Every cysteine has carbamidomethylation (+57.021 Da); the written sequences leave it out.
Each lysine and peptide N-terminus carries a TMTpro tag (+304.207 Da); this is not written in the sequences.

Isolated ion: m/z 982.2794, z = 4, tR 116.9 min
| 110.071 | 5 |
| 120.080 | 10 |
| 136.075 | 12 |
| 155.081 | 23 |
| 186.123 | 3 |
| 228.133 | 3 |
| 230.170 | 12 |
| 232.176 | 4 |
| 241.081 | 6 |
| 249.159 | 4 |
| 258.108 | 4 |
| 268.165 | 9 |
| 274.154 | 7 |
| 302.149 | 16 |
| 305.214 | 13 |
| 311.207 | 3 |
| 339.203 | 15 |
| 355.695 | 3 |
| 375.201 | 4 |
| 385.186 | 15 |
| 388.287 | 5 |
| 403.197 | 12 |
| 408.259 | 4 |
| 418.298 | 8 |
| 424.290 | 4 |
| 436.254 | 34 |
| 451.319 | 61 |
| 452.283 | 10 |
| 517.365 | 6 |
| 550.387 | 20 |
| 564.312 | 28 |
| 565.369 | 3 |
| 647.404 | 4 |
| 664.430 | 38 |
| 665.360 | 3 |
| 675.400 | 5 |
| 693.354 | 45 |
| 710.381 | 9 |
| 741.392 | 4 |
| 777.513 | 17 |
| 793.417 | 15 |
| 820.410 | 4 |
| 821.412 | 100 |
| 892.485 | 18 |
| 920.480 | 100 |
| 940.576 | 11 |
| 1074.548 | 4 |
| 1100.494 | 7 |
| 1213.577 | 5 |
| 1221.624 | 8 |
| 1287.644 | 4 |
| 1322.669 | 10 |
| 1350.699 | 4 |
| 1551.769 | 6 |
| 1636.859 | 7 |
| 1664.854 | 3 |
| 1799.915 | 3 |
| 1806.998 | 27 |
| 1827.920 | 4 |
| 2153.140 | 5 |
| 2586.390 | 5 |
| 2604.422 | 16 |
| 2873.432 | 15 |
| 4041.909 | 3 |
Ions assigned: 821.412 b4, 920.480 b5, 451.319 y1, 693.354 b3, 664.430 y3, 436.254 b1, 564.312 b2, 155.081 internal-PG, 550.387 y2, 892.485 a5, 777.513 y4, 2604.422 y21, 302.149 internal-PGF, 793.417 a4, 2873.432 b24, 339.203 internal-PGLA, 305.214 tag ion, 403.197 internal-PGFT, 136.075 imm. Y, 940.576 y5, 452.283 internal-PGLAI, 1322.669 b9, 120.080 imm. F, 268.165 internal-PGL, 1221.624 b8, 2153.140 y16, 647.404 y3-NH3, 258.108 internal-QE, 408.259 a1, 1074.548 b7, 565.369 internal-PGLAIL, 665.360 a3, 228.133 internal-QV
Best candidate: MQEQVPGFTPGLAILQVGDRDDSNLYINVK 99%
PTMs: only the fixed ones; Molecular formula: C162[13C]14H283N41[15N]4O53S; Intensity explained: 78%; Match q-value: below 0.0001; Species: Mus musculus

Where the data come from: The material is from Mus musculus. Sample conditions: material: chondrocytes; extract: total protein (unenriched); fraction: 09. Proteolysis: trypsin. Spectra from Orbitrap Fusion Lumos.